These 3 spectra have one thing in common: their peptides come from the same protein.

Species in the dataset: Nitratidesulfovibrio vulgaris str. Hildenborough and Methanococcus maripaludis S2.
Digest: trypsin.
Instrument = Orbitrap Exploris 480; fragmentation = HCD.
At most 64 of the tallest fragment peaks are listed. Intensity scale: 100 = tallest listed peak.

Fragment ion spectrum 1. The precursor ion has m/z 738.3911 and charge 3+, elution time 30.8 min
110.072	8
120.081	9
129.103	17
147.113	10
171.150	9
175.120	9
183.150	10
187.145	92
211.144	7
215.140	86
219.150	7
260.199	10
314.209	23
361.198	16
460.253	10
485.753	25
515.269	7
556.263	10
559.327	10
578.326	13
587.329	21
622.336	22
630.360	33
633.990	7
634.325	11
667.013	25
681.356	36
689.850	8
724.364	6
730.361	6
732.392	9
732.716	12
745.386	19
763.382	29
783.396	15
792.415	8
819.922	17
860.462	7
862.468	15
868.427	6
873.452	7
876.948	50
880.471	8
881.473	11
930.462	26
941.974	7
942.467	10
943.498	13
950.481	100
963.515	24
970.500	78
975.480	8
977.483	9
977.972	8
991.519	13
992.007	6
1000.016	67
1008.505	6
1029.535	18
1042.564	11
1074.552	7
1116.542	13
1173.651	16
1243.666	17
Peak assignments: 110.07 -> H immonium; 120.08 -> F immonium; 175.12 -> y1; 187.15 -> a2; 215.14 -> b2; 314.21 -> b3; 460.25 -> y4; 485.75 -> y9^2; 556.26 -> int(FRHD); 559.33 -> y5; 622.34 -> b10^2; 630.36 -> y6; 633.99 -> y16^3; 634.33 -> y16^3 isotope; 667.01 -> y17^3; 689.85 -> y12^2; 732.39 -> precursor-H2O^3; 732.72 -> precursor-NH3^3; 745.39 -> y7; 763.38 -> y13^2; 783.40 -> b13-H2O^2; 819.92 -> y14^2; 868.43 -> y15-NH3^2; 873.45 -> y8; 876.95 -> y15^2; 941.97 -> y16-NH3^2; 942.47 -> y16-NH3^2 isotope; 950.48 -> y16^2; 970.50 -> y9; 1000.02 -> y17^2; 1243.67 -> b10
Match: TLVFNIFRHDPQDAVSTPR
Posterior probability: 99%
Alternative assignments: none found

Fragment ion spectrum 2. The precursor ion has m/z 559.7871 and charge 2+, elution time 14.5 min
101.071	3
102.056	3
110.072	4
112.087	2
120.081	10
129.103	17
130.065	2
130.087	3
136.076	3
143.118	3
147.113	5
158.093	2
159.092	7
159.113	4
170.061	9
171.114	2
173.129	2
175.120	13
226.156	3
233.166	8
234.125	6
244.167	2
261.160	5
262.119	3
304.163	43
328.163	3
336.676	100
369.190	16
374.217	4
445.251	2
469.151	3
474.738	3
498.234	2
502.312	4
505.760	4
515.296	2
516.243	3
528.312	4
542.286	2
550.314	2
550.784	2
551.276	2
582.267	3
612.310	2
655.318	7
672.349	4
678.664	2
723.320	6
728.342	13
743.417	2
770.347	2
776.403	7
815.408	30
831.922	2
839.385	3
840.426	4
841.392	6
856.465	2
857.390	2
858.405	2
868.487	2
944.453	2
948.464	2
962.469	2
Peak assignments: 102.06 -> E immonium; 112.09 -> R-NH3 immonium; 120.08 -> F immonium; 158.09 -> y1-NH3; 175.12 -> y1; 233.17 -> a2; 261.16 -> b2; 304.16 -> y2; 328.16 -> y5-NH3^2; 336.68 -> y5^2; 369.19 -> int(DPR); 498.23 -> int(PRDE); 550.78 -> precursor-H2O^2; 551.28 -> precursor-NH3^2; 655.32 -> y5-NH3; 672.35 -> y5; 770.35 -> y6-NH3; 815.41 -> b7; 841.39 -> y7-NH3; 858.41 -> y7; 944.45 -> b8
Match: FLADPRDER
Posterior probability: 95%
Alternative assignments: none found

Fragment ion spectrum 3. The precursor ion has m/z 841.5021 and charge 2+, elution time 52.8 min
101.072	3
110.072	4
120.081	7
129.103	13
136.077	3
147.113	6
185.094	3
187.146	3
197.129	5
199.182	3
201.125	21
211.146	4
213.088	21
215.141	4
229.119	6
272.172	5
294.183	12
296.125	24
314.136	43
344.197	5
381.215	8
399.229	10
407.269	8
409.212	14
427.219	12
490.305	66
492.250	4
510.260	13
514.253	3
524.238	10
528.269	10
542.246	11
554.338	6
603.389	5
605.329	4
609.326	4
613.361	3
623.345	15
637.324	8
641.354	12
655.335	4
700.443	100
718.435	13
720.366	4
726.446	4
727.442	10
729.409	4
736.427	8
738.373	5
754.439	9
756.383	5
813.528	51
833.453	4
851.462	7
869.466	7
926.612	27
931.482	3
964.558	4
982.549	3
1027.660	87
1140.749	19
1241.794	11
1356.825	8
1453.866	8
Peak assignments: 120.08 -> F immonium; 129.10 -> y1-H2O; 147.11 -> y1; 185.09 -> int(PD-CO); 187.15 -> int(TI-CO); 197.13 -> int(PV); 201.13 -> a2; 211.15 -> int(LP); 213.09 -> int(PD); 215.14 -> int(TI); 229.12 -> b2; 294.18 -> y2; 296.13 -> int(PDT-H2O); 314.14 -> int(PDT); 344.20 -> int(PVF); 407.27 -> y7^2; 427.22 -> int(LPDT); 490.31 -> y4; 514.25 -> a5; 524.24 -> b5-H2O; 528.27 -> int(PDTIT); 542.25 -> b5; 554.34 -> int(PLPVF); 603.39 -> y5; 637.32 -> b6-H2O; 641.35 -> int(PDTITL); 655.34 -> b6; 700.44 -> y6; 718.44 -> y13-H2O^2; 727.44 -> y13^2; 738.37 -> b7-H2O; 756.38 -> b7; 813.53 -> y7; 851.46 -> b8-H2O; 869.47 -> b8; 926.61 -> y8; 982.55 -> b9; 1027.66 -> y9; 1140.75 -> y10; 1241.79 -> y11; 1356.83 -> y12; 1453.87 -> y13
Match: DLPDTITLLPLPVFK
Posterior probability: 99%
Alternative assignments: none found

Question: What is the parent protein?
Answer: succinate dehydrogenase (frdB, Q726C8, Nitratidesulfovibrio vulgaris).

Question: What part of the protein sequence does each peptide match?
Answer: TLVFNIFRHDPQDAVSTPR (4-22), DLPDTITLLPLPVFK (83-97), FLADPRDER (181-189).

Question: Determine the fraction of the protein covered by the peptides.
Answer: 43/247 residues (17%).